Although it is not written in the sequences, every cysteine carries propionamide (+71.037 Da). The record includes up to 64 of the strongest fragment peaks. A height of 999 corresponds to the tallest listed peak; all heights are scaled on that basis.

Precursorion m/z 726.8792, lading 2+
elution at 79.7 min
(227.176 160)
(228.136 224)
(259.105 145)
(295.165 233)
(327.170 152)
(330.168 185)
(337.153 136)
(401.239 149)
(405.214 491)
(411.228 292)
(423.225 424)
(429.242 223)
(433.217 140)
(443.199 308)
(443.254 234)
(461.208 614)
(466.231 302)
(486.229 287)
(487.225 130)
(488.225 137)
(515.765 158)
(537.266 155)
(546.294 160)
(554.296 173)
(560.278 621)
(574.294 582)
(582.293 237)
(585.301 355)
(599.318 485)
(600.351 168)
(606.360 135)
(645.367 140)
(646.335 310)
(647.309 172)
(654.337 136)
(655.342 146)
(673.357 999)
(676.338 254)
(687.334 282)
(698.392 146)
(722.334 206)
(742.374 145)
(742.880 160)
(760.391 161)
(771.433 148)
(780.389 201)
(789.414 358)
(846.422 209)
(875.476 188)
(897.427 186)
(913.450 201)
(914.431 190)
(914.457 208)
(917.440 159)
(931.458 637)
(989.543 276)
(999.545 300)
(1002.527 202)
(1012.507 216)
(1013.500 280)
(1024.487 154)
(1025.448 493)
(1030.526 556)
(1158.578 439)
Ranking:
1) LMSELVSNGVQIY [tentative]
2) IMSELVSNGVQIY [tentative]
Leucine and isoleucine cannot be told apart here.
Neutral mass: 1451.744 Da
Marked peaks (top candidate):
y2 +IY: 295.165
y3 +Q: 423.225
y7: 780.389
b4: 461.208
b5 +L: 574.294
b6 +V: 673.357
b7 +S: 760.391
b9 +NG: 931.458
b10 +V: 1030.526
b11 +Q: 1158.578
y3-H2O: 405.214
y6-NH3: 676.338
b4-H2O: 443.199
b6-H2O: 655.342
b7-H2O: 742.374
b9-H2O: 913.450
b9-NH3: 914.431
b10-H2O: 1012.507
b10-NH3: 1013.500
a5: 546.294
a6: 645.367
a10: 1002.527
internal SNG: 259.105
internal SEL: 330.168
b9-H2O M+1: 914.457

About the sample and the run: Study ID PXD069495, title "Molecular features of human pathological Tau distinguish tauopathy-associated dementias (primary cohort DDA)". The biological material was derived from Homo sapiens. Recorded for this sample: material: cerebral cortex; clinical group: Alzheimer disease; extract: sarkosyl-insoluble fraction. The peptides come from proteins digested with trypsin. Recorded on timsTOF Pro.